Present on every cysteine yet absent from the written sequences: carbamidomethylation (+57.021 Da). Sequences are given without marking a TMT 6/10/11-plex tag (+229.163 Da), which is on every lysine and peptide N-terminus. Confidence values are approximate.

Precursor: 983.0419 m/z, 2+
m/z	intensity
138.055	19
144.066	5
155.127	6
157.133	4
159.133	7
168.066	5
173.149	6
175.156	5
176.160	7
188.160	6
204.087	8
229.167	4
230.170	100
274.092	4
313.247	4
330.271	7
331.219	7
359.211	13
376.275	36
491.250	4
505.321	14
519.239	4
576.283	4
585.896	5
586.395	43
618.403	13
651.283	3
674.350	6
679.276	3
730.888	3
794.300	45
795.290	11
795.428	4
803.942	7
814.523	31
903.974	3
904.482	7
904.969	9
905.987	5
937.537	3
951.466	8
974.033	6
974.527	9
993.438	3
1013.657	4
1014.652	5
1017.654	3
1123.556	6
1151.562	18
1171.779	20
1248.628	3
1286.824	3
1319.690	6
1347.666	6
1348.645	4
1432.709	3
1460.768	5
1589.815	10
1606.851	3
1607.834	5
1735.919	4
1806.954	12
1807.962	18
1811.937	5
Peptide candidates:
#1 ECCDKPVLEK	0.99
Modifications: only the fixed ones; Molecular formula: C76[13C]12H148N17[15N]3O25S2; Cleavages seen: 9 of 9; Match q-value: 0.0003; Protein's organism: Canis lupus; Residues whose order the peaks leave open: none
Peak annotations:
ion	m/z
y1	376.28
y2	505.32
y3	618.40
y5	814.52
y6	1171.78
y6++	586.40
y7	1286.82
y9	1606.85
y9++	803.94
b1	359.21
b2	519.24
b3	679.28
b4	794.30
b5	1151.56
b5++	576.28
b6	1248.63
b7	1347.67
b7++	674.35
b8	1460.77
b8++	730.89
b9	1589.82
y9-NH3++	795.43
a1	331.22
a2	491.25
a3	651.28
a7	1319.69
precursor-H2O++	974.03
precursor-NH3++	974.53
cleaved tag	230.17

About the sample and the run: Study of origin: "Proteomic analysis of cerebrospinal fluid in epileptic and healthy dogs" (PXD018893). Origin (species): Canis lupus familiaris. The sample: material: cerebrospinal fluid. Proteolysis: trypsin. What were the spectra measured on? Q Exactive Plus.